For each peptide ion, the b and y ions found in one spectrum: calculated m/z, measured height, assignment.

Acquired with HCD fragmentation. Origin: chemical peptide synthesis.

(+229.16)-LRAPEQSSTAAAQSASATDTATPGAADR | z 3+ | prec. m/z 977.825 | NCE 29
175.119 = 390 <y1>
290.146 = 49 <y2>
293.651 = 37 <y6(2+)>
343.254 = 24 <b1>
361.183 = 73 <y3>
398.748 = 73 <b5(2+)>
432.220 = 24 <y4>
462.777 = 49 <b6(2+)>
489.242 = 73 <y5>
499.355 = 61 <b2>
549.809 = 73 <b8(2+)>
570.393 = 61 <b3>
586.294 = 999 <y6>
600.333 = 219 <b9(2+)>
635.851 = 524 <b10(2+)>
671.370 = 779 <b11(2+)>
687.342 = 353 <y7>
706.888 = 609 <b12(2+)>
758.379 = 268 <y8>
770.918 = 536 <b13(2+)>
796.488 = 61 <b5>
814.434 = 268 <b14(2+)>
849.952 = 219 <b15(2+)>
859.427 = 585 <y9>
893.468 = 231 <b16(2+)>
924.546 = 49 <b6>
928.987 = 122 <b17(2+)>
974.454 = 353 <y10>
1037.024 = 110 <b19(2+)>
1075.501 = 573 <y11>
1087.548 = 37 <b20(2+)>
1098.610 = 49 <b8>
1123.067 = 49 <b21(2+)>
1146.539 = 341 <y12>
1173.590 = 49 <b22(2+)>
1199.658 = 61 <b9>
1233.571 = 609 <y13>
1270.695 = 110 <b10>
1304.608 = 305 <y14>
1341.732 = 158 <b11>
1391.640 = 378 <y15>
1412.770 = 195 <b12>
1519.698 = 97 <y16>
1540.828 = 61 <b13>
1590.735 = 85 <y17>

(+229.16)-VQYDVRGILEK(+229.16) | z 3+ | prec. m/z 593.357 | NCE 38
329.239 = 70 <b1>
376.276 = 60 <y1>
457.297 = 50 <b2>
472.808 = 20 <y6(2+)>
495.782 = 20 <b6(2+)>
505.318 = 60 <y2>
522.342 = 999 <y7(2+)>
618.402 = 80 <y3>
620.361 = 20 <b3>
637.377 = 10 <b9(2+)>
701.898 = 10 <b10(2+)>
725.417 = 30 <y10(2+)>
731.486 = 10 <y4>
735.387 = 380 <b4>
788.508 = 70 <y5>
834.456 = 10 <b5>

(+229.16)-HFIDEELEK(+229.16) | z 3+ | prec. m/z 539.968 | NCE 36
184.118 = 20 <b1(2+)>
253.163 = 20 <y2(2+)>
257.652 = 110 <b2(2+)>
309.705 = 10 <y3(2+)>
314.194 = 50 <b3(2+)>
367.229 = 639 <b1>
371.708 = 629 <b4(2+)>
376.276 = 739 <y1>
436.229 = 240 <b5(2+)>
500.750 = 110 <b6(2+)>
505.318 = 999 <y2>
514.298 = 709 <b2>
618.402 = 480 <y3>
627.382 = 260 <b3>
742.409 = 420 <b4>
747.445 = 140 <y4>
871.451 = 220 <b5>
876.488 = 60 <y5>
991.515 = 80 <y6>
1000.494 = 230 <b6>

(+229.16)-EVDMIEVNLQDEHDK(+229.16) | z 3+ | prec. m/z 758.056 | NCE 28
314.684 = 666 <y3(2+)>
376.276 = 666 <y1>
436.719 = 333 <y5(2+)>
491.303 = 666 <y2>
557.291 = 333 <y7(2+)>
573.308 = 333 <b3>
628.362 = 666 <y3>
704.349 = 666 <b4>
817.433 = 666 <b5>
872.431 = 666 <y5>
946.475 = 999 <b6>
1000.490 = 333 <y6>
1045.544 = 333 <b7>

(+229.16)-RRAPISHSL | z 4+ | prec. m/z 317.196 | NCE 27
110.071 = 999 <Imm-H>
132.102 = 250 <y1>
181.462 = 70 <b2(3+)>
205.141 = 20 <b3(3+)>
219.134 = 220 <y2>
271.690 = 30 <b2(2+)>
304.198 = 110 <b6(3+)>
307.208 = 30 <b3(2+)>
349.884 = 240 <b7(3+)>
355.735 = 90 <b4(2+)>
378.895 = 250 <b8(3+)>
386.271 = 20 <b1>
412.277 = 120 <b5(2+)>
443.225 = 50 <y4>
455.793 = 519 <b6(2+)>
524.322 = 130 <b7(2+)>

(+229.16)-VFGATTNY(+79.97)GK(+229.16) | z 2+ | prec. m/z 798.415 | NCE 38
329.239 = 999 <b1>
376.276 = 270 <y1>
433.297 = 350 <y2>
476.307 = 370 <b2>
533.328 = 350 <b3>
604.366 = 370 <b4>
676.327 = 150 <y3>
705.413 = 180 <b5>
790.370 = 230 <y4>
806.461 = 100 <b6>
891.417 = 220 <y5>
920.504 = 150 <b7>
992.465 = 160 <y6>
1063.502 = 70 <y7>
1120.524 = 200 <y8>
1163.534 = 30 <b8>
1220.555 = 40 <b9>
1267.592 = 210 <y9>

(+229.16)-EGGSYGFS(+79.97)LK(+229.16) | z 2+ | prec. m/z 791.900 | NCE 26
359.213 = 549 <b1>
376.276 = 999 <y1>
416.234 = 140 <b2>
473.256 = 140 <b3>
489.360 = 709 <y2>
560.288 = 260 <b4>
656.358 = 90 <y3>
723.351 = 250 <b5>
780.373 = 230 <b6>
927.441 = 190 <b7>
1110.543 = 120 <y7>